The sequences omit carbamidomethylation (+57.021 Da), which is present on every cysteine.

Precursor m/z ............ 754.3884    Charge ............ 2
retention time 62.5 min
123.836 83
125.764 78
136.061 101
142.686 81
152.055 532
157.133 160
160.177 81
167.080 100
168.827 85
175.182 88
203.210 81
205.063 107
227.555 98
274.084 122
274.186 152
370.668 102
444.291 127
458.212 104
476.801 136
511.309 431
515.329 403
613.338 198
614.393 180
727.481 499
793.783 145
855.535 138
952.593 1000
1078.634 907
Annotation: 274.19: y2 | 444.29: y4 | 515.33: y5 | 614.39: y6 | 727.48: y7 | 855.54: y8 | 952.59: y9 | 476.80: y9^2 | 511.31: y10-H3PO4^2 | 1078.63: y11-H3PO4 | 613.34: y12-H3PO4^2 | 458.21: b5-H3PO4 | 157.13: a2 | 205.06: int. M(+15.99)G
Interpretation: ALM(+15.99)GS(+79.97)PQLVAAVVR - 0.99
PTMs: oxidation on M3 and phosphorylation on S5; Molecular formula: C62H111N18O21PS; Theoretical neutral mass: 1506.7630 Da; Error: -0.5 ppm; Intensity explained: 72%; Measured neutral mass: 1506.762 Da

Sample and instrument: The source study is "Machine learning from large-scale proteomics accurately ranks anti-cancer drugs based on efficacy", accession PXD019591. The sample was prepared from Homo sapiens. Experimental condition: material: cancer cell line. Digestion: trypsin. Acquired on Q Exactive Plus.